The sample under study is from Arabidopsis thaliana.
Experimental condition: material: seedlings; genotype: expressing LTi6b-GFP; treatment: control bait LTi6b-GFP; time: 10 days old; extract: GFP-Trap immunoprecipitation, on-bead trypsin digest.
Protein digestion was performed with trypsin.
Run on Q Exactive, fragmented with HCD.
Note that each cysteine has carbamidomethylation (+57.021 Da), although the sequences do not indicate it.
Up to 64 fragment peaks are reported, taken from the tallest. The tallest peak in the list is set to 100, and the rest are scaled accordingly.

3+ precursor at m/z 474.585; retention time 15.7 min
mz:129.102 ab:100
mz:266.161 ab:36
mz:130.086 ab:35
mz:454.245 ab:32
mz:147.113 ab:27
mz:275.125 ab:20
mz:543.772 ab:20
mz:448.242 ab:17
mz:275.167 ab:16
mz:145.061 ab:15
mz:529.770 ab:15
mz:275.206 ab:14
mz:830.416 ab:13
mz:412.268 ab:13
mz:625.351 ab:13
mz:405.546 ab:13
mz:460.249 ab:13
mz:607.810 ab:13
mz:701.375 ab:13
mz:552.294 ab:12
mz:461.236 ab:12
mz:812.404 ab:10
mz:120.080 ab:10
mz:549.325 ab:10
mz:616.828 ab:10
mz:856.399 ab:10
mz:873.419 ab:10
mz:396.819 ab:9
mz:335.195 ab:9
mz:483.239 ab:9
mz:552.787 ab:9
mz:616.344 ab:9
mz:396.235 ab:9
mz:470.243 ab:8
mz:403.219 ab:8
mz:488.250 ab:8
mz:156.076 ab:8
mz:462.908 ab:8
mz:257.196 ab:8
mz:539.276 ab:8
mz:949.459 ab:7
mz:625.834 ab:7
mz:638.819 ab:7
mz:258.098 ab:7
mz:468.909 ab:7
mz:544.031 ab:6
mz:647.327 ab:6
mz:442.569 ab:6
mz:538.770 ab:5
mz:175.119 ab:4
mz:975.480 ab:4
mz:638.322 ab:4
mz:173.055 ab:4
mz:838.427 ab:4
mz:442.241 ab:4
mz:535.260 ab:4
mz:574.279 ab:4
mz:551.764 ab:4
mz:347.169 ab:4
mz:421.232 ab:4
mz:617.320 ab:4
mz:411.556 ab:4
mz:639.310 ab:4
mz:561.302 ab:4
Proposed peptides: {"[+43.0058]-EKRPGFDHHKK": "75%", "anything else": "25%"}
Peak assignments: immonium F 120.080, y1-H2O 129.102, y1-NH3 130.086, a1 145.061, y1 147.113, b1 173.055, y2-H2O 257.196, y4(2+) 275.167, y2 275.206, int HHK 403.219, y3 412.268, precursor-NH3(3+) 468.909, y4 549.325, y9-H2O(2+) 552.294, y9-NH3(2+) 552.787, y9(2+) 561.302, b9(2+) 574.279, y10-H2O(2+) 616.344, y10-NH3(2+) 616.828, y10(2+) 625.351, b10(2+) 638.322, y5-NH3 647.327, b7-NH3 856.399, b7 873.419